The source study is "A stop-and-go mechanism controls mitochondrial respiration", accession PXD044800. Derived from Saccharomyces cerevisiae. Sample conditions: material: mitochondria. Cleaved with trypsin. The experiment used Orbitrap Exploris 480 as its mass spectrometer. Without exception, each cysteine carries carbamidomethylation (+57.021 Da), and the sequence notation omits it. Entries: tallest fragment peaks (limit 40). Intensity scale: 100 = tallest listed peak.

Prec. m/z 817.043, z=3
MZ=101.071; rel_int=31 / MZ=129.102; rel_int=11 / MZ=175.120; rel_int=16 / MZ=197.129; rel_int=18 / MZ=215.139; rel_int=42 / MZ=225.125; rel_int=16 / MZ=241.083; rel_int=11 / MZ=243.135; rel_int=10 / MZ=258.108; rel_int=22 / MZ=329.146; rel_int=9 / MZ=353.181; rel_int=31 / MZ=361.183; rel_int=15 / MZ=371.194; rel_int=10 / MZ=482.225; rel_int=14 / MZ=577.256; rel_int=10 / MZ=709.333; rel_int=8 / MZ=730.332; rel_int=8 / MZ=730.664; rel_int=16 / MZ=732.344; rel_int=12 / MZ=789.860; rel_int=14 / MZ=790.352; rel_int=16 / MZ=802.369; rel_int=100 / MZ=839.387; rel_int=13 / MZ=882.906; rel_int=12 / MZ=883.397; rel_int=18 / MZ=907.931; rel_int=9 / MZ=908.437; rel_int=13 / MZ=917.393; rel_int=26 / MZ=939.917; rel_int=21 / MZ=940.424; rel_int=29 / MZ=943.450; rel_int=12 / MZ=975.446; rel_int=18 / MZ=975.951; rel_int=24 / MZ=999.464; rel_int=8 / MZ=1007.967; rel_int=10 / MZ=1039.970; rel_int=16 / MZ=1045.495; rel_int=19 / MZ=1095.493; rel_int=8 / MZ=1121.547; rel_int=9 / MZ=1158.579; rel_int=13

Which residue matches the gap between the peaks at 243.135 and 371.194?
gap=128.059; residue=glutamine (Q); residue mass=128.059

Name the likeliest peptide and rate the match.
1) EIQEANSVDM(+15.99)SALKDPQTDADR (99%)

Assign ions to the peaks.
* 101.071 = imm Q
* 175.120 = y1
* 215.139 = a2
* 225.125 = b2-H2O
* 243.135 = b2
* 258.108 = internal QE
* 329.146 = internal QEA
* 353.181 = b3-H2O
* 361.183 = y3
* 371.194 = b3
* 482.225 = b4-H2O
* 577.256 = y5
* 732.344 = y13^2+
* 789.860 = y14^2+
* 802.369 = y7
* 839.387 = y15^2+
* 882.906 = y16^2+
* 907.931 = y17-CH4SO^2+
* 908.437 = y17-CH4SO^2+ M+1
* 917.393 = y8
* 939.917 = y17^2+
* 940.424 = y17^2+ M+1
* 943.450 = y18-CH4SO^2+
* 975.446 = y18^2+
* 975.951 = y18^2+ M+1
* 1007.967 = y19-CH4SO^2+
* 1039.970 = y19^2+
* 1045.495 = y9
* 1095.493 = y20-NH3^2+
* 1158.579 = y10

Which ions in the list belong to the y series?
y1, y3, y5, y7, y8, y9, y10, y13, y14, y15, y16, y17, y18 and y19.